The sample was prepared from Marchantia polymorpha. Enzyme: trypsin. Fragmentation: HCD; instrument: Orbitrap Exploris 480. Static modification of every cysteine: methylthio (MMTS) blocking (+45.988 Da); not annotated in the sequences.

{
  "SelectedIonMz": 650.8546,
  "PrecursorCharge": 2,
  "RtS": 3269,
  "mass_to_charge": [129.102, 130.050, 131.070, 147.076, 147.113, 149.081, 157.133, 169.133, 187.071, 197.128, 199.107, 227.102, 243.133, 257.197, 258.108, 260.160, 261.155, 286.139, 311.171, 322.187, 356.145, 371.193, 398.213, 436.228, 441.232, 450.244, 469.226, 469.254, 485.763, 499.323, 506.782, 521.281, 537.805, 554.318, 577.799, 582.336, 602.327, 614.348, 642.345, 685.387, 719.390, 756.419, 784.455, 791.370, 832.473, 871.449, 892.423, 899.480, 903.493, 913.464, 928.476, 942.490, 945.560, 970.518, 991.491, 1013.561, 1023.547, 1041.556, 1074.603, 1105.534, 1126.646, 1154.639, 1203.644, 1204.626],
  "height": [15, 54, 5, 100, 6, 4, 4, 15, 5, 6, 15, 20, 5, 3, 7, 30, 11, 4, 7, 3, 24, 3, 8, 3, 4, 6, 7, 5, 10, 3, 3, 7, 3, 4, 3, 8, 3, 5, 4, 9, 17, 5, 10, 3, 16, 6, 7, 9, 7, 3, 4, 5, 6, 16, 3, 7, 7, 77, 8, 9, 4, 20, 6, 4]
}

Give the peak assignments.
129.10 → y1-H2O
147.11 → y1
199.11 → a2
227.10 → b2
261.16 → y2
322.19 → HLA internal
356.15 → b3
398.21 → y3
436.23 → LAHN internal
441.23 → a4
469.23 → b4
469.25 → y4
537.81 → y9^2+
577.80 → b10^2+
582.34 → y5
602.33 → y10^2+
642.35 → precursor-NH3^2+
719.39 → y6
903.49 → b8
945.56 → y8
1074.60 → y9
1203.64 → y10

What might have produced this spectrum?
1. PEEILHLAHNK (confident, 99%)